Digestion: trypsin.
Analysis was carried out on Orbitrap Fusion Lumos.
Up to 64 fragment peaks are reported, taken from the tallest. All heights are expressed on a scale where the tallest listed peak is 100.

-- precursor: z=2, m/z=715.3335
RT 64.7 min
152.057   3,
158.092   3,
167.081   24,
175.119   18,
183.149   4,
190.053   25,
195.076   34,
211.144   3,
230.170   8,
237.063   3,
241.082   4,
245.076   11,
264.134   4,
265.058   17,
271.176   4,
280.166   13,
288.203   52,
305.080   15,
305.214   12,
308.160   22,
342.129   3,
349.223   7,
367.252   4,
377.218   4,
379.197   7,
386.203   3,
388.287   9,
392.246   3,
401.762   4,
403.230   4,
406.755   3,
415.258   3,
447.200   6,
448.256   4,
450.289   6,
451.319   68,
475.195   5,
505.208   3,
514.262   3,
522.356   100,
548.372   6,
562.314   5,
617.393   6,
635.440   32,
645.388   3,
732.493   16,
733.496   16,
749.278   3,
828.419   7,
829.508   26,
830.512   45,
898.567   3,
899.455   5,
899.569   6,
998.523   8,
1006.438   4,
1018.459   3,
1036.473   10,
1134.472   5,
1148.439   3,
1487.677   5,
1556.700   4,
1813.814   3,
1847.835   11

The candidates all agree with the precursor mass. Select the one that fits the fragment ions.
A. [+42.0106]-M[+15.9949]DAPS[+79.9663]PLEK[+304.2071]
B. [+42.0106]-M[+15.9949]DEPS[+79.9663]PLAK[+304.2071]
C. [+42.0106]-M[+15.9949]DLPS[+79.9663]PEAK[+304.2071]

Option B, [+42.0106]-M[+15.9949]DEPS[+79.9663]PLAK[+304.2071]. b and y ions matched: 3 for A, 6 for B and 4 for C.

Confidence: 0.99
Peak annotations: b1 at 190.05 | b2-CH4SO at 241.08 | b2 at 305.08 | intact tag at 305.21 | int DEP at 342.13 | y1 at 451.32 | int PS[+79.9663]PL at 475.20 | y2 at 522.36 | y3 at 635.44 | y4 at 732.49 | y6-H3PO4 at 898.57